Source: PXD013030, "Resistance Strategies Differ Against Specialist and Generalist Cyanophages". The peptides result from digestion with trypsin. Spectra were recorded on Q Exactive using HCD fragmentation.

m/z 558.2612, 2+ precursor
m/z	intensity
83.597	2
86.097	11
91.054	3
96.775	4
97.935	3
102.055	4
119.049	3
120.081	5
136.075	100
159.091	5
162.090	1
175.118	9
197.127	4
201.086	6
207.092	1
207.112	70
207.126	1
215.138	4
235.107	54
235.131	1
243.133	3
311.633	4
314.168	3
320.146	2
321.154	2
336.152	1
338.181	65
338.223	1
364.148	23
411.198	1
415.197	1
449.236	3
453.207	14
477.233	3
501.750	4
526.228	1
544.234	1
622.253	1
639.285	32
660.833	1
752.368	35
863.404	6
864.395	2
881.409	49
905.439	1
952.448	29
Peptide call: YAELWDYR (99%)
Mods: none
Calculated monoisotopic mass: 1114.5084 Da
Precursor mass error: -0.5 ppm
Share of listed intensity explained: 93%
Bonds covered: 7 of 7
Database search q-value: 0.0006
Residues the ladder does not order: none
Ion assignments:
m/z 86.097: immonium L/I
m/z 102.055: immonium E
m/z 136.075: immonium Y
m/z 159.091: immonium W
m/z 175.118: y1
m/z 201.086: internal-AE
m/z 207.112: a2
m/z 215.138: internal-EL-28
m/z 235.107: b2
m/z 243.133: internal-EL
m/z 311.633: y4-17^2
m/z 314.168: internal-AEL
m/z 320.146: y4^2
m/z 321.154: y2-17
m/z 336.152: a3
m/z 338.181: y2
m/z 364.148: b3
m/z 415.197: internal-LWD
m/z 449.236: a4
m/z 453.207: y3
m/z 477.233: b4
m/z 544.234: internal-ELWD
m/z 622.253: y4-17
m/z 639.285: y4
m/z 752.368: y5
m/z 863.404: y6-18
m/z 881.409: y6
m/z 952.448: y7